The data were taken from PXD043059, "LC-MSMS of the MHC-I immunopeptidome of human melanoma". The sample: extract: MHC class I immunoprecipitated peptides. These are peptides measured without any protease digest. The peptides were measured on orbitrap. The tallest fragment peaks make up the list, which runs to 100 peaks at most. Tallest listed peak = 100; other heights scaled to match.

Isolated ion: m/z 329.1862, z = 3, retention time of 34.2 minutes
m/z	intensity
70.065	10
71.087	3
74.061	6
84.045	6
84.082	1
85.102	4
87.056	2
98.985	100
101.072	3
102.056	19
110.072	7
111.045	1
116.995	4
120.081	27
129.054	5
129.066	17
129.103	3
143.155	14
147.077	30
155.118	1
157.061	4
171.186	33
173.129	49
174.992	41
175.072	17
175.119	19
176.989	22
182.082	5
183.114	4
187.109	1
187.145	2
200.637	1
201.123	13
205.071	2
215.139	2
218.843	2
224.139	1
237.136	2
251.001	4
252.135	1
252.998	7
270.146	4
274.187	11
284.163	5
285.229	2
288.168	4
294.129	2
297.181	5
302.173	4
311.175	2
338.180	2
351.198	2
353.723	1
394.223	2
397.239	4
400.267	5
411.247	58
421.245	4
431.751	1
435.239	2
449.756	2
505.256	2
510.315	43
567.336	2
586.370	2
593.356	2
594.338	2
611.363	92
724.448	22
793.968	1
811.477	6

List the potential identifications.
SSSLTVHVR, probability 99%

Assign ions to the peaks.
74.061 imm T; 110.072 imm H; 147.077 a2; 157.061 b2-18; 173.129 internal-SL-28; 175.072 b2; 175.119 y1; 183.114 internal-SL-18; 187.145 internal-LT-28; 201.123 internal-SL; 215.139 internal-LT; 237.136 internal-VH; 274.187 y2; 284.163 internal-SLT-18; 297.181 y5-18^2; 302.173 internal-SLT; 338.180 internal-TVH; 353.723 y6-18^2; 394.223 y3-17; 397.239 y7-18^2; 411.247 y3; 449.756 y8^2; 510.315 y4; 593.356 y5-18; 594.338 y5-17; 611.363 y5; 724.448 y6; 811.477 y7

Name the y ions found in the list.
y1, y2, y3, y4, y5, y6, y7 and y8.

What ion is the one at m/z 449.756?
m/z 449.756 = y8^2; the last 8 residues (SSLTVHVR), charge 2+.

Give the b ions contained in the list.
b2.